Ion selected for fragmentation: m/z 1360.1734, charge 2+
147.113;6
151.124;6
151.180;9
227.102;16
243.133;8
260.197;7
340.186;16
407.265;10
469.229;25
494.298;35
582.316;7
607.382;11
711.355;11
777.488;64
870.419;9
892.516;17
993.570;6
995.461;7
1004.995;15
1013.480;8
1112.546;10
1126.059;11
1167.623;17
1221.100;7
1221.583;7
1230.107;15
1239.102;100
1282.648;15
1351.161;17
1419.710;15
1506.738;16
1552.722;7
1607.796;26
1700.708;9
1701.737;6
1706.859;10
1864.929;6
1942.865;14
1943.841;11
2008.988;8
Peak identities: y1+ (147.113) | y2+ (260.197) | y3+ (407.265) | y4+ (494.298) | y5+ (607.382) | y7+ (777.488) | y8+ (892.516) | y9+ (993.570) | y11+ (1167.623) | y12+ (1282.648) | y13+ (1419.710) | y14+ (1506.738) | y15+ (1607.796) | y16+ (1706.859) | y18+ (1864.929) | y20+ (2008.988) | y20++ (1004.995) | y22++ (1126.059) | y24++ (1239.102) | b2+ (243.133) | b3+ (340.186) | b4+ (469.229) | b5+ (582.316) | b6+ (711.355) | b10+ (1013.480) | b11+ (1112.546) | b15+ (1552.722) | b19+ (1942.865) | y24-H2O++ (1230.107) | b10-H2O+ (995.461) | b24-H2O++ (1221.583) | precursor-H2O++ (1351.161) | internal EP (227.102)
Potential peptides:
  IEPELEGSSAVTSHDSSTN[+0.9840]GLISFIK (99%)
Modifications: deamidation on N19
Formula: C117H187N29O45
Precursor error: +3.2 ppm
Matched intensity: 91%
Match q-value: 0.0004
Source protein: Glucose-6-phosphate isomerase (Gpi, P06745)
Measured neutral mass: 2718.332 Da

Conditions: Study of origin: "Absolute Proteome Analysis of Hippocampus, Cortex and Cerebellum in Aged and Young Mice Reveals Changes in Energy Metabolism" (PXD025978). The sample derives from Mus musculus. Sample details: strain: C57BL/10J; extract: SDS lysate, MED FASP LysC and trypsin digest. The sample was digested using trypsin. Instrument: Q Exactive HF (fragmentation by HCD).